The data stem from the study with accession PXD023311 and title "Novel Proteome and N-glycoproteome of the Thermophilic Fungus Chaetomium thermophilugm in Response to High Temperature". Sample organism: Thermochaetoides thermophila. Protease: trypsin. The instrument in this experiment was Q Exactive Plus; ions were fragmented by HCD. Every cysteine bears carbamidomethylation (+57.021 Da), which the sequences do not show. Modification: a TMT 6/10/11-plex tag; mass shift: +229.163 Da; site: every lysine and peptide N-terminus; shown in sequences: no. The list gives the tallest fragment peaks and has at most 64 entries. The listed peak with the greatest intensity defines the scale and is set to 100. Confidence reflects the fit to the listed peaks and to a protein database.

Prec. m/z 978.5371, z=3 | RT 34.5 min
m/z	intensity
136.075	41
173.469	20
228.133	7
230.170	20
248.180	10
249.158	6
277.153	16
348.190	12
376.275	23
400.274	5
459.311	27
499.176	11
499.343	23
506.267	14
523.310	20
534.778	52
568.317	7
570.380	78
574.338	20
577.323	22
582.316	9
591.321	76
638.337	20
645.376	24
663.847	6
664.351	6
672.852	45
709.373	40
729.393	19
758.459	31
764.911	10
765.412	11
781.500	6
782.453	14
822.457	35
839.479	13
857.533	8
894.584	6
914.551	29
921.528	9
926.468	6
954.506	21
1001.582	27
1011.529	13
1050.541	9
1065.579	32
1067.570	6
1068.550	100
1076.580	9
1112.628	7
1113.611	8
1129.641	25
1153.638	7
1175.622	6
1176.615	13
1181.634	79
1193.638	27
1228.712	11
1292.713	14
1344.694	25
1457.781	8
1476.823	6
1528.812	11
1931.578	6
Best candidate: VAVAPDGN[Deamidated]GGIYLALVQSGVLADM[Oxidation]K
Conf.: 99%
Alternatives: -
Chemical formula: C125[13C]8H219N29[15N]2O40S
Theoretical neutral mass: 2932.5985 Da
Mass error: -3.1 ppm
Matched intensity: 74%
Backbone bonds with an ion: 21 of 24
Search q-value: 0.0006
Protein match: UDP-N-acetylglucosamine diphosphorylase (CTHT_0058610, G0SCW5)
Location: 224-248
Taxon: Chaetomium thermophilum
Precursor neutral mass: 2932.589 Da
Residues whose order the peaks leave open: V1-A2, P5-D6, S18-G19
Peak assignments: [(376.275, "y1 +K"), (523.310, "y2 +M[Oxidation]"), (638.337, "y3 +D"), (709.373, "y4 +A"), (822.457, "y5 +L"), (921.528, "y6 +V"), (1065.579, "y8 +SG"), (1193.638, "y9 +Q"), (1292.713, "y10 +V"), (1476.823, "y12 +AL"), (1076.580, "y19++"), (400.274, "b2 +VA"), (499.343, "b3 +V"), (570.380, "b4 +A"), (782.453, "b6 +PD"), (839.479, "b7 +G"), (954.506, "b8 +N[Deamidated]"), (1011.529, "b9 +G"), (1068.550, "b10 +G"), (1181.634, "b11 +I"), (1344.694, "b12 +Y"), (1457.781, "b13 +L"), (1528.812, "b14 +A"), (459.311, "y2-CH4SO"), (574.338, "y3-CH4SO"), (645.376, "y4-CH4SO"), (758.459, "y5-CH4SO"), (857.533, "y6-CH4SO"), (914.551, "y7-CH4SO"), (1001.582, "y8-CH4SO"), (1129.641, "y9-CH4SO"), (1175.622, "y9-H2O"), (1176.615, "y9-NH3"), (1228.712, "y10-CH4SO"), (1067.570, "y19-H2O++"), (1050.541, "b10-H2O"), (1153.638, "a11"), (228.133, "internal-VQ"), (249.158, "internal-IY-CO"), (277.153, "internal-IY"), (348.190, "internal-YLA"), (499.176, "internal-PDGN[Deamidated]GG"), (136.075, "imm(Y)"), (230.170, "tag ion")]